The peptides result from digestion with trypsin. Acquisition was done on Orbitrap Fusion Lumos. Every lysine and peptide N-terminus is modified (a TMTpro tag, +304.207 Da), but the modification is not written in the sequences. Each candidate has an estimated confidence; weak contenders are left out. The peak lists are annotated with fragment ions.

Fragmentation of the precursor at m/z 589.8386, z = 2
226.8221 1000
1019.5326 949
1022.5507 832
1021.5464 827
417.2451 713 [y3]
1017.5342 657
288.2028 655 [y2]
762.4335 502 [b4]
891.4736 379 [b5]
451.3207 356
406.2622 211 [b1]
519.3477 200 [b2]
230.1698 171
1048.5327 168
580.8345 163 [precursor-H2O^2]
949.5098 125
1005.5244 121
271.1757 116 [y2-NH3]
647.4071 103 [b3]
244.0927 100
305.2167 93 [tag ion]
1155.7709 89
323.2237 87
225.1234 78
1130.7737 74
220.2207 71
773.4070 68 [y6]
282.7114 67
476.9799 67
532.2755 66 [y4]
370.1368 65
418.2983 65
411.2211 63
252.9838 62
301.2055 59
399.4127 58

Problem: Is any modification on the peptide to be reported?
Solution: Negative.

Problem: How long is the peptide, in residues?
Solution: The peptide is 7 residues long.

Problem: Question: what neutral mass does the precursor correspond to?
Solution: With 1.00728 as the proton mass, (m/z − 1.00728) × 2 = 1177.663 Da.

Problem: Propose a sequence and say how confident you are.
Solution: TIQDELR - 98%